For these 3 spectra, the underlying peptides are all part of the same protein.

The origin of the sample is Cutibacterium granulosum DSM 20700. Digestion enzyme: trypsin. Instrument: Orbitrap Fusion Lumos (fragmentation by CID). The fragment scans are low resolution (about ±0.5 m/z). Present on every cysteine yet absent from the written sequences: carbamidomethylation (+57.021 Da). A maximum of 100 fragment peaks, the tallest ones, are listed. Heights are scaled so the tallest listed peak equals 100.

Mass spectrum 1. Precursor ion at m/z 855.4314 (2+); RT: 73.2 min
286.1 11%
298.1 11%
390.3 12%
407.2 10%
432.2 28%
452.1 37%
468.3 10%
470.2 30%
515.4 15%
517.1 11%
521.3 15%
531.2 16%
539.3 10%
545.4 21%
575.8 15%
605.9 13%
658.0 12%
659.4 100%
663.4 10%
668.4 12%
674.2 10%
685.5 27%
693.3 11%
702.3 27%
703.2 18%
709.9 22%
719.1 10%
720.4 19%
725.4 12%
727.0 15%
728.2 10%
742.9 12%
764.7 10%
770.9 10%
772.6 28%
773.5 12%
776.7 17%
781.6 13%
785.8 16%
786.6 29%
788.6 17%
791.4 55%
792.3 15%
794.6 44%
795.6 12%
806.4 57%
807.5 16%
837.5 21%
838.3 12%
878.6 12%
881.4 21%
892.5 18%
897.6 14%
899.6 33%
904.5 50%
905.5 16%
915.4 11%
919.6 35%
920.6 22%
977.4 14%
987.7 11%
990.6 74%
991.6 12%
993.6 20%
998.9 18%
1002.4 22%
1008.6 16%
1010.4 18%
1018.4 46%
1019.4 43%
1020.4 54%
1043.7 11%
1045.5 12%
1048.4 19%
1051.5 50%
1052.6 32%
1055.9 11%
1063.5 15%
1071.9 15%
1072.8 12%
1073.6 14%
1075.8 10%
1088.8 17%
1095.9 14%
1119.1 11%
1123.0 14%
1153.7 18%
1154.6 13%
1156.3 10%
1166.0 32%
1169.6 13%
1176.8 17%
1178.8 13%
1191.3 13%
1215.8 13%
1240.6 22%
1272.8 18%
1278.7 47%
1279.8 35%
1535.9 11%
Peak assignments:
| m/z | ion |
|---|---|
| 432.2 | y3 |
| 452.1 | b5-H2O |
| 470.2 | b5 |
| 539.3 | b6-H2O |
| 545.4 | y4 |
| 659.4 | y5 |
| 702.3 | b7-H2O |
| 720.4 | b7 |
| 791.4 | b8 |
| 792.3 | b8 13C |
| 806.4 | y6 |
| 807.5 | y6 13C |
| 904.5 | b9 |
| 905.5 | b9 13C |
| 919.6 | y7 |
| 920.6 | y7 13C |
| 990.6 | y8 |
| 991.6 | y8 13C |
| 1051.5 | b10 |
| 1052.6 | b10 13C |
| 1153.7 | y9 |
| 1154.6 | y9 13C |
| 1240.6 | y10 |
| 1278.7 | b12 |
| 1279.8 | b12 13C |
| 1535.9 | b14 |
Potential peptides:
* [Gln->pyro-Glu]-QGTVTSYALFNLQER | almost certain, 99%

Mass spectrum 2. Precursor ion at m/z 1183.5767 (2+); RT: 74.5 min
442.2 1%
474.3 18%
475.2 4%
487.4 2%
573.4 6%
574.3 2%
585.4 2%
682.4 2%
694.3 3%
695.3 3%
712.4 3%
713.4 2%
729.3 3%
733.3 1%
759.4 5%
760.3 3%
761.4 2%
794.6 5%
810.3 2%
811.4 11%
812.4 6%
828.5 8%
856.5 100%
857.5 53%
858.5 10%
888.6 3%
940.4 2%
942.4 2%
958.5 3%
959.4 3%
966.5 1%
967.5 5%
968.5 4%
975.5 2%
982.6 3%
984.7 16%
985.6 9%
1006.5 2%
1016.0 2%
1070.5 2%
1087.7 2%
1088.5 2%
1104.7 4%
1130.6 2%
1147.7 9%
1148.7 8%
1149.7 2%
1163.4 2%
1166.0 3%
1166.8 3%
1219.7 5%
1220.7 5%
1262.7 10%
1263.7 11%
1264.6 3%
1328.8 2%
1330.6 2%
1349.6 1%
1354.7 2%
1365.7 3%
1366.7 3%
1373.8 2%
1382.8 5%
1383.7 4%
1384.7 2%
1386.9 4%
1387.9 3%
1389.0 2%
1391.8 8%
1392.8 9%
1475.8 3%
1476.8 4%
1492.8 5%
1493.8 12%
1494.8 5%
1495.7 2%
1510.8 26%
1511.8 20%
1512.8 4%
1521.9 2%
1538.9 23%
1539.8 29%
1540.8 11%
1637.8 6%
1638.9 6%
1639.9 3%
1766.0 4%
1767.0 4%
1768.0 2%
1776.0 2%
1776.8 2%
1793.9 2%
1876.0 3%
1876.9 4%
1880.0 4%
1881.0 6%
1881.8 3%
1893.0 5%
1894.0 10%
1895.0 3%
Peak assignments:
| m/z | ion |
|---|---|
| 474.3 | y4 |
| 475.2 | y4 13C |
| 712.4 | b7-NH3 |
| 729.3 | b7 |
| 759.4 | y6 |
| 760.3 | y6 13C |
| 811.4 | b8-NH3 |
| 812.4 | b8-NH3 13C |
| 828.5 | b8 |
| 856.5 | y7 |
| 857.5 | y7 13C |
| 958.5 | b9-NH3 |
| 967.5 | y8-NH3 |
| 968.5 | y8-NH3 13C |
| 975.5 | b9 |
| 984.7 | y8 |
| 985.6 | y8 13C |
| 1104.7 | b10 |
| 1147.7 | y9 |
| 1148.7 | y9 13C |
| 1219.7 | b11 |
| 1262.7 | y10 |
| 1365.7 | b12-NH3 |
| 1366.7 | b12-NH3 13C |
| 1382.8 | b12 |
| 1383.7 | b12 13C |
| 1391.8 | y11 |
| 1392.8 | y11 13C |
| 1492.8 | b13-H2O |
| 1493.8 | b13-NH3 |
| 1494.8 | b13-NH3 13C |
| 1510.8 | b13 |
| 1511.8 | b13 13C |
| 1538.9 | y12 |
| 1637.8 | y13 |
| 1638.9 | y13 13C |
| 1766.0 | y14 |
| 1767.0 | y14 13C |
| 1793.9 | b15 |
| 1876.0 | b16-NH3 |
| 1880.0 | y15 |
| 1893.0 | b16 |
Potential peptides:
* GQGIMNQVFEDYQPWVGELR | highly likely, 90%

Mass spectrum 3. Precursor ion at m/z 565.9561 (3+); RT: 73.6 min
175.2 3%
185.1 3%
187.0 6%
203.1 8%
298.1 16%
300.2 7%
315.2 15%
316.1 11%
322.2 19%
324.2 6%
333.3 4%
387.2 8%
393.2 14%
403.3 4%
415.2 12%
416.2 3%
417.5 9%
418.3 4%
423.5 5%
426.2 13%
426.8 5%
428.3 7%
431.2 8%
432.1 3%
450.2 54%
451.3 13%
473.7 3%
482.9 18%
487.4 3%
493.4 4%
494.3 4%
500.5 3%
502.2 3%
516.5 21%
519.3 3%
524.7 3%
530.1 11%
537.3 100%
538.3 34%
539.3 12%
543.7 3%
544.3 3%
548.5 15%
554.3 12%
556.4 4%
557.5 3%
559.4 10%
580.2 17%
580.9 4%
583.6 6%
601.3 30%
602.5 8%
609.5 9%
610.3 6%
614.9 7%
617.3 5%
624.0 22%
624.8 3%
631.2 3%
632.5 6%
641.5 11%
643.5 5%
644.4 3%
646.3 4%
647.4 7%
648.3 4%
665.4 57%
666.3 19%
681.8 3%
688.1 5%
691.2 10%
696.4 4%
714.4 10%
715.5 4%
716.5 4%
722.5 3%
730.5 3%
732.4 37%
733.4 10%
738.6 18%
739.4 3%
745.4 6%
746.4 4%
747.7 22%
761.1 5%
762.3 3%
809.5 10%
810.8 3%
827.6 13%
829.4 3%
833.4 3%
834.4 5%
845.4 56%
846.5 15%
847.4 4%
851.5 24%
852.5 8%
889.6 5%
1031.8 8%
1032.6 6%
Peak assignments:
| m/z | ion |
|---|---|
| 185.1 | b2-H2O |
| 203.1 | b2 |
| 298.1 | b3-H2O |
| 322.2 | y2 |
| 393.2 | y3 |
| 415.2 | b4 |
| 416.2 | b4 13C |
| 426.2 | y7++ |
| 450.2 | y4 |
| 451.3 | y4 13C |
| 482.9 | y8++ |
| 516.5 | b9++ |
| 519.3 | y5-H2O |
| 537.3 | y5 |
| 538.3 | y5 13C |
| 548.5 | y9++ |
| 580.2 | b10++ |
| 601.3 | b6 |
| 602.5 | b6 13C |
| 624.0 | b11++ |
| 641.5 | y11++ |
| 647.4 | y6-H2O |
| 665.4 | y6 |
| 666.3 | y6 13C |
| 691.2 | y12++ |
| 732.4 | b7 |
| 733.4 | b7 13C |
| 747.7 | y13++ |
| 845.4 | b8 |
| 846.5 | b8 13C |
| 851.5 | y7 |
| 852.5 | y7 13C |
Potential peptides:
* TTLVDAMLWQSGAFR | almost certain, 99%

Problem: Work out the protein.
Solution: Large ribosomal subunit assembly factor BipA (bipA, U1FAX6).

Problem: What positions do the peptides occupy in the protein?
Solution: TTLVDAMLWQSGAFR (21-35), GQGIMNQVFEDYQPWVGELR (475-494), QGTVTSYALFNLQER (506-520).

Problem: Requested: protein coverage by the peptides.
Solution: They cover 8% of the protein, 50 of its 620 residues.